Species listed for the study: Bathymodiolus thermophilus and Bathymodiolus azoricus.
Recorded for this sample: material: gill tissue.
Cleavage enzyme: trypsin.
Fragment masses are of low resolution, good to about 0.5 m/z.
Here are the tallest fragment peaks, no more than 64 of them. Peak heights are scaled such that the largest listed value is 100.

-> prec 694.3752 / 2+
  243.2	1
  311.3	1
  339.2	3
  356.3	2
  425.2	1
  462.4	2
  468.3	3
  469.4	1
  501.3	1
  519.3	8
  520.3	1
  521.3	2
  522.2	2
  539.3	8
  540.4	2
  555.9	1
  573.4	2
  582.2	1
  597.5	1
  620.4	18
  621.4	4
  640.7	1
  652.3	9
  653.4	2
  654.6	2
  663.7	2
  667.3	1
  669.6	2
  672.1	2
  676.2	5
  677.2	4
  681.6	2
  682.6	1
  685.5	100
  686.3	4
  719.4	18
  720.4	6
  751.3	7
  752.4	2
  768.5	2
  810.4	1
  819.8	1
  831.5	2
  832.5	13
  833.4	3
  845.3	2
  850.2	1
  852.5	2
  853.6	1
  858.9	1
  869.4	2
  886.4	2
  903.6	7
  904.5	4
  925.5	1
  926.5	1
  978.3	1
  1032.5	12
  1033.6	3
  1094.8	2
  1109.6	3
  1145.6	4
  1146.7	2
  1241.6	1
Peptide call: QNIEALVTGSVEK
Probability correct: 99%
Mods: none; Molecular formula: C59H102N16O22; Monoisotopic mass: 1386.7355 Da; Precursor error: +0.3 ppm; Matched intensity: 77%; Backbone bonds with an ion: 8 of 12; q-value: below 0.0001; Residues whose order the peaks leave open: Q1-N2, S10-K13
Annotated peaks: b3-NH3 339.2; y4 462.4; b4-NH3 468.3; b4-NH3 13C 469.4; y5 519.3; y5 13C 520.3; b5-NH3 539.3; b5-NH3 13C 540.4; y11 2+ 573.4; y6 620.4; y6 13C 621.4; b6-NH3 652.3; b6-NH3 13C 653.4; parent-H2O 2+ 685.5; y7 719.4; y7 13C 720.4; y8 832.5; y8 13C 833.4; b8-NH3 852.5; b8-NH3 13C 853.6; y9 903.6; y9 13C 904.5; y10 1032.5; y10 13C 1033.6; y11 1145.6; y11 13C 1146.7